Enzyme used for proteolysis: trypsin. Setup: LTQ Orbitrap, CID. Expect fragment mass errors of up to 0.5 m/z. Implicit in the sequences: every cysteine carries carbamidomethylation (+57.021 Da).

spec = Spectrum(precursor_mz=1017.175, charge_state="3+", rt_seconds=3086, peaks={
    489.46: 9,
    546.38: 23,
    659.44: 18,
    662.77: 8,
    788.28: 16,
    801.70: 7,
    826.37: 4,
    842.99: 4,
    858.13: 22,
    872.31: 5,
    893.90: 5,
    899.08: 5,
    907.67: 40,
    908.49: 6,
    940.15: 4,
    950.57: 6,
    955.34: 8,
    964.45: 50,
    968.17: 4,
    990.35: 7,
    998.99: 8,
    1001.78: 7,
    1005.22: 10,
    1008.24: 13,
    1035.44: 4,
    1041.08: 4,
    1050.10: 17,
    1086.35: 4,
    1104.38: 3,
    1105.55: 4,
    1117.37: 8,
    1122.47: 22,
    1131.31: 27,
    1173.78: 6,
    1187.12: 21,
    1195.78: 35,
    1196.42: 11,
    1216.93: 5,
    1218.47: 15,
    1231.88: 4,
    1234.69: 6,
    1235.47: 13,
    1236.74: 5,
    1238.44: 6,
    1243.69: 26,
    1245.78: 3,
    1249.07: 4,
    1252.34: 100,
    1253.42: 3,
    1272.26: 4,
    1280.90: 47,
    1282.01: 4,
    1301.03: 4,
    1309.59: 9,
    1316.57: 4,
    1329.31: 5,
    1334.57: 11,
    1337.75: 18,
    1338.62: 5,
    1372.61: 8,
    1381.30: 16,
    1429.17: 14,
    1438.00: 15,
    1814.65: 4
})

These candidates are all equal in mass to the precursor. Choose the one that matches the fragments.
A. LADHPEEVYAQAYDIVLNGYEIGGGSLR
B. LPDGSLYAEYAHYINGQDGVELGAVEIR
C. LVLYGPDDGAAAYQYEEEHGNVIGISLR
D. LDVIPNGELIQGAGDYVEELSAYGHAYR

Answer A: LADHPEEVYAQAYDIVLNGYEIGGGSLR. How many b and y ions match? 26 for A, 6 for B, 13 for C and 3 for D.

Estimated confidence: firm
Identified fragments:
b22 2+ 1252.34
b17 2+ 964.45
b23 2+ 1280.90
b16 2+ 907.67
b21 2+ 1195.78
b20 2+ 1131.31
b22-H2O 2+ 1243.69
b15 2+ 858.13
y11 1122.47
b21-H2O 2+ 1187.12
y7 659.44
b19 2+ 1050.10
b26 2+ 1381.30
y8 788.28
b27 2+ 1438.00
y12-NH3 1218.47
b27-H2O 2+ 1429.17
y10 1008.24
y12 1235.47
y13 1334.57
b24 2+ 1309.59
b26-H2O 2+ 1372.61
b12 2+ 662.77
y10-H2O 990.35
b14 2+ 801.70
y13-H2O 1316.57
b16 1814.65
b19-H2O 2+ 1041.08
y11-H2O 1104.38